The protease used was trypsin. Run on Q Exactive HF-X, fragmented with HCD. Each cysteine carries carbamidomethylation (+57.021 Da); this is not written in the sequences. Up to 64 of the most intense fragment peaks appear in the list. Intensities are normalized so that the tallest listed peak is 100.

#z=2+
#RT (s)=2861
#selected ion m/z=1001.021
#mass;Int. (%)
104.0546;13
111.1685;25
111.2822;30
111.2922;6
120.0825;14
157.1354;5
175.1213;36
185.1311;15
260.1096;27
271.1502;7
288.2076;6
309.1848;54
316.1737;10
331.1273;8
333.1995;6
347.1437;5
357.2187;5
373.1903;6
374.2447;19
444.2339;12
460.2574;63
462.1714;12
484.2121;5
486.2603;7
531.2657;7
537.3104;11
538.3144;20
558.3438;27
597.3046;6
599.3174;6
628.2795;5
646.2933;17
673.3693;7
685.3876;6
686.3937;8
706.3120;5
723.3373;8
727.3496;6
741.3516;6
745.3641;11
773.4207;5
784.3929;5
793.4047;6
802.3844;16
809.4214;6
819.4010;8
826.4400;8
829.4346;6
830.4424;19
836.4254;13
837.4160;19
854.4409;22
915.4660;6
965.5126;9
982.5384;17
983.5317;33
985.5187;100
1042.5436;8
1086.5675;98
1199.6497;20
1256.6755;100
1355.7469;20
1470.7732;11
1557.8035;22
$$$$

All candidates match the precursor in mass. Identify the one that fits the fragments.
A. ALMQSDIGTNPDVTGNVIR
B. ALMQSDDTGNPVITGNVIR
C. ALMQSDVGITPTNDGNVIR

Result: C, ALMQSDVGITPTNDGNVIR. Matched b and y ions by option: 11 for A, 11 for B and 19 for C.

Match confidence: 99%
Assigned peaks:
* 175.1213 = y1
* 288.2076 = y2
* 558.3438 = y5
* 673.3693 = y6
* 985.5187 = y9
* 1086.5675 = y10
* 1199.6497 = y11
* 1256.6755 = y12
* 1355.7469 = y13
* 1470.7732 = y14
* 1557.8035 = y15
* 185.1311 = b2
* 316.1737 = b3
* 444.2339 = b4
* 531.2657 = b5
* 646.2933 = b6
* 745.3641 = b7
* 802.3844 = b8
* 915.4660 = b9
* 628.2795 = b6-H2O
* 727.3496 = b7-H2O
* 157.1354 = a2
* 260.1096 = internal MQ
* 331.1273 = internal QSD
* 347.1437 = internal MQS
* 462.1714 = internal MQSD
* 104.0546 = imm. M